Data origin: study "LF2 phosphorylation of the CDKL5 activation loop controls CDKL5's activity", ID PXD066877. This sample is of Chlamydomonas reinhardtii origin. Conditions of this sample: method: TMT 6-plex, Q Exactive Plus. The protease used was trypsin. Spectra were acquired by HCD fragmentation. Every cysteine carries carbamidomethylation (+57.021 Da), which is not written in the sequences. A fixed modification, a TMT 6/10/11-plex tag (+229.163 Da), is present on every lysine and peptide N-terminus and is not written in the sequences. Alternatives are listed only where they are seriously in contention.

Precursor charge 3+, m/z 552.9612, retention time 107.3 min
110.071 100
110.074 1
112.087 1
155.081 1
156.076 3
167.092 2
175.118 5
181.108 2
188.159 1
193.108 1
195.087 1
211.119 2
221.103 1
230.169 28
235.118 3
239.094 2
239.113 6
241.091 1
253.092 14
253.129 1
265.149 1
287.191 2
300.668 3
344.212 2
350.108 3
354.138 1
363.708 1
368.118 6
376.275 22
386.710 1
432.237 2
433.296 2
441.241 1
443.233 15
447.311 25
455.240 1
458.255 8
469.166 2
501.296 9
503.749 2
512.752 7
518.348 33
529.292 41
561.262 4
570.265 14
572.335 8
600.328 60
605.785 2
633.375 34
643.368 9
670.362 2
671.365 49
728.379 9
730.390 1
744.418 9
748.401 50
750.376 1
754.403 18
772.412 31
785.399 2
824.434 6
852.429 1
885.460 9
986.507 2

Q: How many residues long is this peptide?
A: 14 residues.

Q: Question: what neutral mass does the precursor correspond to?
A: In daltons, 1655.862, from (m/z − 1.00728) × 3.

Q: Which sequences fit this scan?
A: GGGGAAATHDDAAK
Reliability: secure

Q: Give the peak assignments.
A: y1 376.275, y2 447.311, y3 518.348, y4 633.375, y5 748.401, y6 885.460, y6²⁺ 443.233, y7 986.507, b1 287.191, b2 344.212, b4 458.255, b5 529.292, b6 600.328, b7 671.365, b8 772.412, b9²⁺ 455.240, b10²⁺ 512.752, b11²⁺ 570.265, b12²⁺ 605.785, y5-H2O 730.390, b8-H2O 754.403, b10-H2O²⁺ 503.749, b11-H2O²⁺ 561.262, a5 501.296, a6 572.335, a7 643.368, a8 744.418, internal TH-CO 211.119, internal TH-H2O 221.103, internal TH 239.113, internal HD 253.092, internal THD 354.138, internal HDD 368.118, internal THDD 469.166, imm. H 110.071, whole tag 230.169

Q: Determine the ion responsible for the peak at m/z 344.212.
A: Assignment for m/z 344.212: b2, i.e. the first 2 residues (GG), charge 1+.

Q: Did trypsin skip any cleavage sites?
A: There are none.

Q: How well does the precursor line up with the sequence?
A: Against the calculated m/z of 552.9617, the error is -0.9 ppm.